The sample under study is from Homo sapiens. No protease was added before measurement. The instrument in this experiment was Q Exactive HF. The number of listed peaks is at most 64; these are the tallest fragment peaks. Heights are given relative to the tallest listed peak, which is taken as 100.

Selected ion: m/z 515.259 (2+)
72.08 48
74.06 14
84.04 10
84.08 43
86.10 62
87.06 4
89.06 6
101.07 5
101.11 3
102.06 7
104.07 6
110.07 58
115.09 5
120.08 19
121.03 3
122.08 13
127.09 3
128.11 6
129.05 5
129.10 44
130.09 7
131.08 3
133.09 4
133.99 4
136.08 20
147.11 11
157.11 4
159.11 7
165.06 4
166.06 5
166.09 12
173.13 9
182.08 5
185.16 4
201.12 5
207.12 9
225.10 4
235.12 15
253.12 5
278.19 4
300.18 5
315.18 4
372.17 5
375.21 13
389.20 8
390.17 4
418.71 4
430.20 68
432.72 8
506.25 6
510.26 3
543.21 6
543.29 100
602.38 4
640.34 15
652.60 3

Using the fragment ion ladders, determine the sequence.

Since the precursor at m/z 515.259 has charge 2+, its neutral mass is 1028.503 Da.

The y-ion series, read from the C-terminus, with a start of 19.018 (water plus a proton):
y1 166.09: +147.07 = F
y2 253.12: +87.03 = S
y3 390.17: +137.05 = H
Last y ion to whole peptide (MH+): 639.34 = a gap of unknown composition

Take a proton (1.007) as the start and read the b series from the N-terminus:
b ion 315.18: +314.17 = a gap consistent with K + W
b ion 430.20: +115.02 = D
b ion 543.29: +113.09 = L/I
b ion 640.34: +97.05 = P
What remains between the final b ion and the whole peptide (MH+, less water)? 371.16 = a gap of unknown composition

Combined: (314.17 Da)DLPHSF. These steps give only the mass of each gap. L stands for leucine or isoleucine, which have the same mass.

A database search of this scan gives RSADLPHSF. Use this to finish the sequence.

314.17 Da is RSA, whose residues add up to 314.170.
Peptide mass: 1028.504 Da (calculated).

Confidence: 99%
Matched peaks:
166.09 → y_1
253.12 → y_2
390.17 → y_3
315.18 → b_3
430.20 → b_4
543.29 → b_5
640.34 → b_6
389.20 → b_7++
432.72 → b_8++
372.17 → y_3-H2O
506.25 → precursor-H2O++
207.12 → internal PH-CO
225.10 → internal HS
235.12 → internal PH
86.10 → imm(L/I)
110.07 → imm(H)
120.08 → imm(F)